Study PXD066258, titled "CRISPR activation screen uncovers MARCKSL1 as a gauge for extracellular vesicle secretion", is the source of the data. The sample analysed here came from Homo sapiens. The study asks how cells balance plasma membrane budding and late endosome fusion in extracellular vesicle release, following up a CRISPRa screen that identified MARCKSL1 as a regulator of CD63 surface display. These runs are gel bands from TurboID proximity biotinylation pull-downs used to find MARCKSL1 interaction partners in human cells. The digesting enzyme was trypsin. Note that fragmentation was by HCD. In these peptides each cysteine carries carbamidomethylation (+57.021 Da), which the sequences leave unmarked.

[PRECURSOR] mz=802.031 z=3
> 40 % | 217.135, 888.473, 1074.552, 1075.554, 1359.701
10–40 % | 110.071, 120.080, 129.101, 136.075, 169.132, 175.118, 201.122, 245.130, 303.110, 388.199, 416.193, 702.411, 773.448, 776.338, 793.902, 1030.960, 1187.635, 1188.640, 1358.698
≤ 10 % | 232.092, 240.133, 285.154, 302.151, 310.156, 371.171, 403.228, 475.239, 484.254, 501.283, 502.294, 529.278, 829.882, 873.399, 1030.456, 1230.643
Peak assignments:
175.118 → y1
475.239 → y3
776.338 → y5
829.882 → y12^2
873.399 → y13^2
1030.456 → y17^2
232.092 → b3
1030.960 → y17^2 M+1
ID: SGSIGAADSPENWEKVWDNWR (0.90)
Elemental formula: C106H150N30O35; Calculated monoisotopic mass: 2403.0880 Da; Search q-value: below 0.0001; From protein: Abasic site processing protein HMCES (HMCES, Q96FZ2); Taxon: Homo sapiens; Observed mass: 2403.071 Da